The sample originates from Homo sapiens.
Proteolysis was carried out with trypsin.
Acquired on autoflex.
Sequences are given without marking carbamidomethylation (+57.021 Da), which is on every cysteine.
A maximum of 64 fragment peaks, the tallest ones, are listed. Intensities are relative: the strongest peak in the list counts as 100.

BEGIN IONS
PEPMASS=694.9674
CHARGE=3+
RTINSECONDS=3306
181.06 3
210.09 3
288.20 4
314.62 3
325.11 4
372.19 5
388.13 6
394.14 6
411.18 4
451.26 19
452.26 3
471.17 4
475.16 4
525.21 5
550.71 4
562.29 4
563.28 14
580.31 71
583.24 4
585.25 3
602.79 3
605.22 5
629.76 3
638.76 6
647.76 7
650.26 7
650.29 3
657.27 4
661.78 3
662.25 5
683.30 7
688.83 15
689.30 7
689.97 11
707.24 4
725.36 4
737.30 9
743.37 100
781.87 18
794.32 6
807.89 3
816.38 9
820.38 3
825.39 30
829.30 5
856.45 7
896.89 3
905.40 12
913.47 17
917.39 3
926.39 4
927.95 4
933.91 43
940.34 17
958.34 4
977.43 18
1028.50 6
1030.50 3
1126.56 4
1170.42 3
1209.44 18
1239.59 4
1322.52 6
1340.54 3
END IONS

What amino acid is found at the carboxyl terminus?
R (arginine).

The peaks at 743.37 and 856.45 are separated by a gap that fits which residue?
Observed 113.08, residue mass 113.08, matched to leucine or isoleucine (L/I).

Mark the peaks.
[(451.26, "y3 +YLR"), (580.31, "y4 +E"), (743.37, "y5 +Y"), (372.19, "y5 2+"), (856.45, "y6 +L"), (913.47, "y7 +G"), (1028.50, "y8 +D"), (563.28, "y9 2+ +P"), (1239.59, "y11 +GG"), (688.83, "y12 2+ +H"), (781.87, "y13 2+ +W"), (825.39, "y14 2+ +S"), (905.40, "y15 2+ +C"), (933.91, "y16 2+ +G"), (977.43, "y17 2+ +S"), (707.24, "b6"), (958.34, "b9 +HGG"), (1170.42, "b11 +PD"), (1340.54, "b13 +GL"), (562.29, "y4-H2O"), (725.36, "y5-H2O"), (816.38, "y14-H2O 2+"), (896.89, "y15-NH3 2+"), (940.34, "b9-H2O"), (1209.44, "b12-H2O"), (605.22, "b12-H2O 2+"), (1322.52, "b13-H2O"), (689.30, "prec-NH3 3+"), (411.18, "int. SWH")]

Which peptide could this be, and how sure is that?
ESGCSWHGGPDGLYEYLR
Estimated confidence: firm

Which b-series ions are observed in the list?
b6, b9, b11 and b13.

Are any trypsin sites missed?
No missed cleavages.

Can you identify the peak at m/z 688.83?
m/z: 688.83 | Ion: y12 2+ | Description: the last 12 residues (HGGPDGLYEYLR), charge 2+